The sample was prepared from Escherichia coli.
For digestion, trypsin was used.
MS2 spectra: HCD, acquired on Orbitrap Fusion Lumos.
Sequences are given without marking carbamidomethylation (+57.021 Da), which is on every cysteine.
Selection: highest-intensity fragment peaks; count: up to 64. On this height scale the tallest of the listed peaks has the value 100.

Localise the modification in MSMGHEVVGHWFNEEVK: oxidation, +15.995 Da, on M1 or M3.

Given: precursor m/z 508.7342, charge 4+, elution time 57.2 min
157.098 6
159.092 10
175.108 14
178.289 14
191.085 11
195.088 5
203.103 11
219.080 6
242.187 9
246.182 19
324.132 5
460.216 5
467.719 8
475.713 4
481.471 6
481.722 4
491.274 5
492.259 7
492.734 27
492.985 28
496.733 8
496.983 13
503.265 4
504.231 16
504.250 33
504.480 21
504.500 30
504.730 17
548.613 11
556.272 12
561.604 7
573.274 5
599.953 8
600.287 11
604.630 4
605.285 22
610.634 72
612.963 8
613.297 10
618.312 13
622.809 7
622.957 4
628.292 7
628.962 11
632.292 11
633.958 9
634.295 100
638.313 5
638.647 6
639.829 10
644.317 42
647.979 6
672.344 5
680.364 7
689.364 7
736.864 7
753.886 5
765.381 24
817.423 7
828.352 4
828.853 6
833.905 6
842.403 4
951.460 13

The modification is on M3: MSM[Oxidation]GHEVVGHWFNEEVK. b2+ at 219.080, y15+++ at 605.285 and y16+++ at 634.295 will fit M3 but will not fit M1.

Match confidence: 0.90
Could also be: M[Oxidation]SMGHEVVGHWFNEEVK, 0.05
Ion assignments (best match): 159.092 is immonium W; 191.085 is a2+; 219.080 is b2+; 246.182 is y2+; 324.132 is int. GHE; 467.719 is y7-NH3++; 492.734 is prec-CH4SO++++; 492.985 is prec-CH4SO++++ iso1; 504.231 is prec-H2O++++; 504.480 is prec-NH3++++; 504.730 is prec-NH3++++ iso1; 556.272 is y14+++; 573.274 is y9++; 605.285 is y15+++; 618.312 is y5+; 622.809 is y10++; 634.295 is y16+++; 672.344 is y11++; 736.864 is y12++; 765.381 is y6+; 833.905 is y14++; 951.460 is y7+